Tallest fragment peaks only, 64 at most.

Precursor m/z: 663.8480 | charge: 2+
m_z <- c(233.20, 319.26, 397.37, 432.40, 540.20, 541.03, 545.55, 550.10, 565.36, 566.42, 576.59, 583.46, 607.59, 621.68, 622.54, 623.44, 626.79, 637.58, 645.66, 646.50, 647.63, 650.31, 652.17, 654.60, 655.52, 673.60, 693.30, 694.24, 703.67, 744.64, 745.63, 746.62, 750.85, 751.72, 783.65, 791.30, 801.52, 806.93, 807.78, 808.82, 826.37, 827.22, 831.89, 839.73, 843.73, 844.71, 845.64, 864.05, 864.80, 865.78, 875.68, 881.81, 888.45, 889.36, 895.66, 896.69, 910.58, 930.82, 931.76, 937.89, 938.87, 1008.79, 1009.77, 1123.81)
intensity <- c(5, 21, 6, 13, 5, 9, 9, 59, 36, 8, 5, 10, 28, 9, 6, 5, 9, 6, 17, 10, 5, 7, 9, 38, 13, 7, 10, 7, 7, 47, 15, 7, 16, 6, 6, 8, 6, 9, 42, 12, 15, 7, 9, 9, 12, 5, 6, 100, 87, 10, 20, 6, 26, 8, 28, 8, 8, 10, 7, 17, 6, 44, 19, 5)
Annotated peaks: y3 +DGK = 319.26; y4 +I = 432.40; y5 +I = 545.55; y6 +Q = 673.60; y7 +A = 744.64; y8 +V = 843.73; y9 +S = 930.82; y11^2 +PA = 550.10; y12^2 +D = 607.59; b4 = 397.37; b6 +SV = 583.46; b7 +A = 654.60; b9 +QI = 895.66; b10 +I = 1008.79; b11 +D = 1123.81; b6-H2O = 565.36; b6-H2O M+1 = 566.42; b7 M+1 = 655.52; y7 M+1 = 745.63; y8 M+1 = 844.71; b9 M+1 = 896.69; y9 M+1 = 931.76; b10 M+1 = 1009.77
Possible identities:
#1 (+42.01)-ADPASVAQIIDGK - 0.99
Molecular formula: C57H95N15O21; Calculated monoisotopic mass: 1325.6827 Da; Mass error: -0.9 ppm; Explained intensity: 44%; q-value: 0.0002; Protein: Uncharacterized protein (SELMODRAFT_415851, D8RXF8); Observed mass: 1325.681 Da; Stretches of unproven order: P3-A4, G12-K13

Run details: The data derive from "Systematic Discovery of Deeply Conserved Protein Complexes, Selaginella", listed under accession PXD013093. The sample under study is from Selaginella moellendorffii. Co-fractionation mass spectrometry of a native protein extract from the spike moss Selaginella moellendorffii to discover conserved protein complexes. One extract from green tissue was separated by size exclusion chromatography and by a triple-column ion exchange series, and each fraction was analysed by LC-MS/MS. The sample: run type: fraction series; material: green tissue; extract: native protein extract, size exclusion chromatography; fraction: SEC fraction 23. Proteolysis was carried out with trypsin. Note that the instrument was Orbitrap Fusion Lumos. Fragments were measured at unit resolution, so match them within 0.5 m/z.